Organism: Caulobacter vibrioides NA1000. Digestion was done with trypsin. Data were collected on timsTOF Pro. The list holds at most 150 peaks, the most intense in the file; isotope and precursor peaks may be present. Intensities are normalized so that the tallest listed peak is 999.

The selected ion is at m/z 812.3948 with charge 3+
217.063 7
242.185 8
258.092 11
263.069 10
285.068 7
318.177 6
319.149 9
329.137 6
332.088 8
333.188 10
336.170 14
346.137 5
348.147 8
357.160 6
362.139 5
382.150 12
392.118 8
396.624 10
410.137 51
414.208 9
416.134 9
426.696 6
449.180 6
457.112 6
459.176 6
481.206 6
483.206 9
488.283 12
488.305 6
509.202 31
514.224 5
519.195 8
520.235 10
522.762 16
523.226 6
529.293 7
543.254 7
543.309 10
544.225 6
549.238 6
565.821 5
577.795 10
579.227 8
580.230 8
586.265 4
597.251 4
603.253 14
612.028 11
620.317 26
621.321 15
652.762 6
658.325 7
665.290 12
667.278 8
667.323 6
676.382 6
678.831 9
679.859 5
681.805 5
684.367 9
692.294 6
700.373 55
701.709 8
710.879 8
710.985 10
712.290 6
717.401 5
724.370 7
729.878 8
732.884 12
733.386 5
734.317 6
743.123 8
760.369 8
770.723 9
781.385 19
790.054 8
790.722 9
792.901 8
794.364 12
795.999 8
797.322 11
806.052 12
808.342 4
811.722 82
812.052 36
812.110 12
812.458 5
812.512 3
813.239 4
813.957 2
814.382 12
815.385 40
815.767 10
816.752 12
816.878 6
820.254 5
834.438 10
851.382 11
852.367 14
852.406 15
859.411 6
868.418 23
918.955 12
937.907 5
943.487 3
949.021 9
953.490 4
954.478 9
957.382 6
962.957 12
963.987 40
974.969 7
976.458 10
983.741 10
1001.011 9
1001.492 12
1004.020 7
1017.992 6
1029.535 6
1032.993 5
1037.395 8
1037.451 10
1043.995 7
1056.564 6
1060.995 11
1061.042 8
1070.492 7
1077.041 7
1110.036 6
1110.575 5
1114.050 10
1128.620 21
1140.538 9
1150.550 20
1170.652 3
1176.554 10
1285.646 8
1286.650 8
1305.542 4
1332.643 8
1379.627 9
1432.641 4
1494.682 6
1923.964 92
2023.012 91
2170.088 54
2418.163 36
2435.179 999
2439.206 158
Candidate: RPPPGDAC(+57.02)WIGGDLKDPDLAER (0.90)
Precursor error: -3.0 ppm; Explained intensity: 44%; Bonds covered: 10 of 21; From protein: NADH-ubiquinone oxidoreductase (CCNA_03538, A0A0H3CF78); Location: 41-62; Observed mass: 2434.163 Da; Order not shown by the fragments: P2-D6, A7-C8, G11-D13, P17-D18, L19-R22
Annotation: 488.28 y4; 700.37 y6 +PD; 815.39 y7 +D; 943.49 y8 +K; 1056.56 y9 +L; 1285.65 y12 +GGD; 792.90 y14^2 +WI; 760.37 y21^3; 620.32 b6; 851.38 b8 +AC(+57.02); 1037.45 b9 +W; 1150.55 b10 +I; 1379.63 b13 +GGD; 868.42 b16^2 +LKD; 577.80 y10-NH3^2; 681.81 b13-NH3^2; 859.41 b16-H2O^2; 2435.18 prec; 621.32 b6 M+1; 1286.65 y12 M+1